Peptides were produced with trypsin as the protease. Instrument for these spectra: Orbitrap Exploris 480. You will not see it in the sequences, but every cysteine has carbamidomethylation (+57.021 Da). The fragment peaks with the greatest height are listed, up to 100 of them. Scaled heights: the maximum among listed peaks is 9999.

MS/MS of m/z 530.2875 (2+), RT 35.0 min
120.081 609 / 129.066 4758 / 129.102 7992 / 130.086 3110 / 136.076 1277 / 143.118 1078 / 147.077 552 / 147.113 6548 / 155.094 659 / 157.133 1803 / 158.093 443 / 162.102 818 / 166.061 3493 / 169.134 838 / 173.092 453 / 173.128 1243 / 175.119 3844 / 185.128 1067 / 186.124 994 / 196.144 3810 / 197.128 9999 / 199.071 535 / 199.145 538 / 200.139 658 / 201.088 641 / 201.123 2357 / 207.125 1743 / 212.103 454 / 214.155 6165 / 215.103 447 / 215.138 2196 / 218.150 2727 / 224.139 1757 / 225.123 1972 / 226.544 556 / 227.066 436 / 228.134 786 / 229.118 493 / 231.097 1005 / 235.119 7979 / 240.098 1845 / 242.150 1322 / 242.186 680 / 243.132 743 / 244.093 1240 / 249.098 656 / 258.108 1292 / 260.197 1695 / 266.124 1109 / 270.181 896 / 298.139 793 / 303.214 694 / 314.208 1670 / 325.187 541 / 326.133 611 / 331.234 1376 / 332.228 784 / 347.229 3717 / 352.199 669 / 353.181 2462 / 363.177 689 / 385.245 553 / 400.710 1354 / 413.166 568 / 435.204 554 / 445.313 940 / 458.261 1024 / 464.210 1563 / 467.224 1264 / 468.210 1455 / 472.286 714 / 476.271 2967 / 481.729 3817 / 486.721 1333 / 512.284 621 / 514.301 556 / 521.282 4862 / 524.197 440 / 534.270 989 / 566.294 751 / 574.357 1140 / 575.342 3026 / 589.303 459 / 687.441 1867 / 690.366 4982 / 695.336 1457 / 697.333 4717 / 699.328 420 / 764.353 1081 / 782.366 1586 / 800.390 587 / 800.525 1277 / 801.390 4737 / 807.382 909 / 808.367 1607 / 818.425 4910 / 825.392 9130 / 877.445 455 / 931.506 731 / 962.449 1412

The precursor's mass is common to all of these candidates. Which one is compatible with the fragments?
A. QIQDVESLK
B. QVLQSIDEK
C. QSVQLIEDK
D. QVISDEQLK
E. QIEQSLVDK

Selected: A, QIQDVESLK.

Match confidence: 0.99
What each peak is:
y1-H2O 129.102
y1-NH3 130.086
y1 147.113
a2 214.155
b2-H2O 224.139
b2-NH3 225.123
b2 242.150
y2-H2O 242.186
y2 260.197
y3 347.229
b3-H2O 352.199
b3-NH3 353.181
y7-H2O++ 400.710
y4-H2O 458.261
b4-H2O 467.224
b4-NH3 468.210
y4 476.271
parent-H2O++ 521.282
b5-H2O 566.294
y5 575.342
y6 690.366
b6-H2O 695.336
b7-H2O 782.366
y7 818.425
y8 931.506